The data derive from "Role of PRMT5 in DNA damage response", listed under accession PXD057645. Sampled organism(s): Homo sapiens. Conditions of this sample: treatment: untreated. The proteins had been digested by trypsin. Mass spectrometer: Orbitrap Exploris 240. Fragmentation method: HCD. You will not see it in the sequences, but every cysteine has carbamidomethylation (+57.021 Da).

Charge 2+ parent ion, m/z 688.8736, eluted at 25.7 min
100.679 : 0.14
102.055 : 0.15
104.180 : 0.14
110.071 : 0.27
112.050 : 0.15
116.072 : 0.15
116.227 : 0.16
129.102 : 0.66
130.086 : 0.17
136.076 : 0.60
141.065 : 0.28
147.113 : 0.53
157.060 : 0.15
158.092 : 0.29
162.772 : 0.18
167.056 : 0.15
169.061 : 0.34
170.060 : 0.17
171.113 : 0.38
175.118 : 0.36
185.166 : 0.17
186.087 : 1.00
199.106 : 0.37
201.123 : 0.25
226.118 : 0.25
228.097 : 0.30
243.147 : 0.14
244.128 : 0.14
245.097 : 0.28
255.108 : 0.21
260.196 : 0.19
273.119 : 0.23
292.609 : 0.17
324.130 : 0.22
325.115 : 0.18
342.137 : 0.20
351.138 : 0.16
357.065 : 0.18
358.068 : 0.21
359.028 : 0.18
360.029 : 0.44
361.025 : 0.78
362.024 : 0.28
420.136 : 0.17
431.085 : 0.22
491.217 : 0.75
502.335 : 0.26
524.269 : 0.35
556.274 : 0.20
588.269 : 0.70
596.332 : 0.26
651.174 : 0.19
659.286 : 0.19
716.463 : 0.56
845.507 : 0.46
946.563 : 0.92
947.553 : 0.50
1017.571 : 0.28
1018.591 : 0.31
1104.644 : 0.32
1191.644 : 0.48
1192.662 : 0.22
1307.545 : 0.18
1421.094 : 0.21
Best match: ANSSATETINKLK (99%)
PTMs: none
Calculated monoisotopic mass: 1375.7307 Da
Precursor error: +1.4 ppm
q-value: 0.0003
Protein match: Desmoplakin (DSP, P15924)
Species: Homo sapiens
Residues whose order the peaks leave open: A1-N2, S4-A5, T8-I9, N10-K11
Identified fragments:
m/z 147.113: y1+
m/z 260.196: y2+
m/z 502.335: y4+
m/z 716.463: y6+
m/z 845.507: y7+
m/z 946.563: y8+
m/z 1191.644: y11+
m/z 596.332: y11++
m/z 186.087: b2+
m/z 273.119: b3+
m/z 129.102: y1-H2O+
m/z 130.086: y1-NH3+
m/z 169.061: b2-NH3+
m/z 255.108: b3-H2O+
m/z 342.137: b4-H2O+
m/z 158.092: a2+
m/z 102.055: Imm-E